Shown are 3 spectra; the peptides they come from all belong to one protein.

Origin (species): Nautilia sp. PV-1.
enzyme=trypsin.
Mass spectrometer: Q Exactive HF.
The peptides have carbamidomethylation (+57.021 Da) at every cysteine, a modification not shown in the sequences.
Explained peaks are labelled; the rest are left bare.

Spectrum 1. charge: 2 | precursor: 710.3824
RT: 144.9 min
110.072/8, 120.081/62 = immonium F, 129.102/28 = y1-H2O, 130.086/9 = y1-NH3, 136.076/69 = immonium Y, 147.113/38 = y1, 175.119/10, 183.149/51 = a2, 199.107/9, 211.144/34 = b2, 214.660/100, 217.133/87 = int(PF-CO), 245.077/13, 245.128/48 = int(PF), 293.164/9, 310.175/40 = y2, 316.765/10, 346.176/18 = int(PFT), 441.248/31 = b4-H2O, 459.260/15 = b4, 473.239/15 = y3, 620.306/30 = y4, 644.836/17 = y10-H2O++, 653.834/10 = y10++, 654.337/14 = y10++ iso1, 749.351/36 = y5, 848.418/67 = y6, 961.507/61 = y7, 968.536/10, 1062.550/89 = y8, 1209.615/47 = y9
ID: LPFTIVEFYYK
Confidence: 99%

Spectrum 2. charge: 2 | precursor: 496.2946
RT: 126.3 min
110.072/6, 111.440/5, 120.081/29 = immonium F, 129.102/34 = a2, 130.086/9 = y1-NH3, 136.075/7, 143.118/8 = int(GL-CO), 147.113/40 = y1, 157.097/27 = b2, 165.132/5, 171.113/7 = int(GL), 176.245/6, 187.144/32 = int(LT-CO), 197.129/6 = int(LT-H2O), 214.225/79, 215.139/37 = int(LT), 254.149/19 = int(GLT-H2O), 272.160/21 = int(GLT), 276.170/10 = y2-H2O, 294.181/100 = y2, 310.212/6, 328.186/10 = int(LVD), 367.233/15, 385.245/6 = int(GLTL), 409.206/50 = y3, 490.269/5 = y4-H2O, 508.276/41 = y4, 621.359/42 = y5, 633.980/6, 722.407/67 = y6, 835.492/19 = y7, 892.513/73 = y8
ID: VGLTLVDFK
Confidence: 99%

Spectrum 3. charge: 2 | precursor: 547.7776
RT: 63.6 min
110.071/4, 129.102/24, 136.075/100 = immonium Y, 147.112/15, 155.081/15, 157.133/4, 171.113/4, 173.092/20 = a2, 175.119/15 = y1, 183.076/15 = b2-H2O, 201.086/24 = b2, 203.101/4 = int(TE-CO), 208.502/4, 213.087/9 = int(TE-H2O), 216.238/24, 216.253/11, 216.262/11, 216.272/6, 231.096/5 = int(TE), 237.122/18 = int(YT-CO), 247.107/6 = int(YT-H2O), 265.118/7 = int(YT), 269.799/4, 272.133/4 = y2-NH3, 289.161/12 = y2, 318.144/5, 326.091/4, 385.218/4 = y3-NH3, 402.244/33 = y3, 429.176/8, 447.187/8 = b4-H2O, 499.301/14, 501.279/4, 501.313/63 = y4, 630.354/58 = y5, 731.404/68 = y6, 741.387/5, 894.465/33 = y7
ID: EAYTEVLNR
Confidence: 99%

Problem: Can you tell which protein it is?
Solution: Phosphoribosylaminoimidazole-succinocarboxamide synthase (purC, B9L8V5, Nautilia profundicola).

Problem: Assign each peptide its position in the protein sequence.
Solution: LPFTIVEFYYK (110-120), VGLTLVDFK (167-175), EAYTEVLNR (222-230).

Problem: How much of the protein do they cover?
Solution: 29 of 235 amino acid residues (12%).